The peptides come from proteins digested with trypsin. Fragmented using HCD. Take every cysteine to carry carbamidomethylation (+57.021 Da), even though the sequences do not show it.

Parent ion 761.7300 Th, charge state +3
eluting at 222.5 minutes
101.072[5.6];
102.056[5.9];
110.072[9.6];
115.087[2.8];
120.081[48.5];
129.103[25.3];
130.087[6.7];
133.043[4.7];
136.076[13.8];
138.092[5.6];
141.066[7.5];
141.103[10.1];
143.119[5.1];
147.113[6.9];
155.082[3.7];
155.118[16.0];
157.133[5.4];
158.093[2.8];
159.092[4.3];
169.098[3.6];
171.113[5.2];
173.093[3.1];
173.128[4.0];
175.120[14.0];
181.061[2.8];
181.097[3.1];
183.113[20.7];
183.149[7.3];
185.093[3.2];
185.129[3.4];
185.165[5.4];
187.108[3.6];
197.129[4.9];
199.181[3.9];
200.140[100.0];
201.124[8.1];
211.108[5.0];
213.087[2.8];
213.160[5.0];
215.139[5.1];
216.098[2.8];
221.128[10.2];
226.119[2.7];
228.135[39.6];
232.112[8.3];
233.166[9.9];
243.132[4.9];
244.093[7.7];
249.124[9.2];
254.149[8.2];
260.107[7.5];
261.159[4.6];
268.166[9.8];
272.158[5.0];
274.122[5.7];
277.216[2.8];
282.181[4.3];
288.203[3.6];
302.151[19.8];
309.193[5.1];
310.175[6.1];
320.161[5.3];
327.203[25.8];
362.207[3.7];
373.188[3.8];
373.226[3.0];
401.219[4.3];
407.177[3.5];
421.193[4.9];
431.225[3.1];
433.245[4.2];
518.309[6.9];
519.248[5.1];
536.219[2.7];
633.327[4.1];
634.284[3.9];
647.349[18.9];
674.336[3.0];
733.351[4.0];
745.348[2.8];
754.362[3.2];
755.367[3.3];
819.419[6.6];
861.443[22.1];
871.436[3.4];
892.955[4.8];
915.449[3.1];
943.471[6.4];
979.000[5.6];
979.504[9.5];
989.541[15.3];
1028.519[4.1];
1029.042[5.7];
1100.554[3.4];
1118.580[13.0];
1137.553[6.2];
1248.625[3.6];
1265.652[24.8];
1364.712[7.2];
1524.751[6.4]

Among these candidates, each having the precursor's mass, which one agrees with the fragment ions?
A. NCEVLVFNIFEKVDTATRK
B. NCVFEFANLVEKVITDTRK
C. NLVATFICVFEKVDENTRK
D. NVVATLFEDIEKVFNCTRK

The peptide is NLVATFICVFEKVDENTRK (C).

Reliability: confident, 99%
Peak labels: {"immonium E": 102.056, "immonium F": 120.081, "y1-H2O": 129.103, "y1-NH3": 130.087, "immonium C(cam)": 133.043, "internal VA-CO": 143.119, "y1": 147.113, "internal AT-H2O": 155.082, "internal VA": 171.113, "internal AT": 173.093, "internal LV-CO": 185.165, "a2": 200.140, "b2-NH3": 211.108, "internal LV": 213.160, "internal NT": 216.098, "internal TF-CO": 221.128, "b2": 228.135, "internal CV-CO": 232.112, "internal FI-CO": 233.166, "internal EN": 244.093, "internal TF": 249.124, "internal VAT-H2O": 254.149, "internal CV": 260.107, "internal FI": 261.159, "internal VAT": 272.158, "internal IC": 274.122, "internal ATF-H2O": 302.151, "b3-H2O": 309.193, "b3-NH3": 310.175, "internal ATF": 320.161, "b3": 327.203, "internal TFI": 362.207, "internal ICV": 373.188, "internal CVF": 407.177, "internal FIC": 421.193, "y7++": 431.225, "internal ATFI": 433.245, "y4": 518.309, "internal CVFE": 536.219, "y10++": 633.327, "y5": 647.349, "y6-NH3": 745.348, "y12-NH3++": 754.362, "y13++": 819.419, "y7": 861.443, "y14++": 892.955, "y15++": 943.471, "y16++": 979.000, "y16++ M+1": 979.504, "y8": 989.541, "y9": 1118.580, "y10-NH3": 1248.625, "y10": 1265.652, "y11": 1364.712, "y12": 1524.751}